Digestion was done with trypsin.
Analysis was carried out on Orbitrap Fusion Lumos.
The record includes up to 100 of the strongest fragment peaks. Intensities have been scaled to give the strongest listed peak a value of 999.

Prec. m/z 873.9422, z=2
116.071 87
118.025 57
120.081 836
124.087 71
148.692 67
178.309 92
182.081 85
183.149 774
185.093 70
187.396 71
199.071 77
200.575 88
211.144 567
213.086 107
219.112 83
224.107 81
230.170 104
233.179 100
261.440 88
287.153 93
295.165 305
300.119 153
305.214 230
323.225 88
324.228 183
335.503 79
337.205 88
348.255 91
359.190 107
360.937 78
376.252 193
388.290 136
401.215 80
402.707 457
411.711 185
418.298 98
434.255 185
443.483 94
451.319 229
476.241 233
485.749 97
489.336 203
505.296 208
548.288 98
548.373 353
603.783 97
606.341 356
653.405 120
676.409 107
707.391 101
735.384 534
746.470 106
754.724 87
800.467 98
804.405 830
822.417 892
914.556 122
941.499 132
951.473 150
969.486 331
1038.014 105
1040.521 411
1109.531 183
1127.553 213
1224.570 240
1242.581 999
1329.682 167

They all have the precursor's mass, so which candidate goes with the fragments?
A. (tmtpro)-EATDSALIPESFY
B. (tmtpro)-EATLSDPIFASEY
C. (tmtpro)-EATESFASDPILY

C

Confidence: 99%
Fragment matches: y1 182.081; y2 295.165; b1 434.255; b2 505.296; b3 606.341; b4 735.384; b5 822.417; b6 969.486; b7 1040.521; b8 1127.553; b9 1242.581; b5-H2O 804.405; b6-H2O 951.473; b9-H2O 1224.570; a4 707.391; internal PI-CO 183.149; internal DP-CO 185.093; internal PI 211.144; internal DP 213.086; internal FA 219.112; internal SDP 300.119; internal PIL 324.228; immonium F 120.081; whole tag 305.214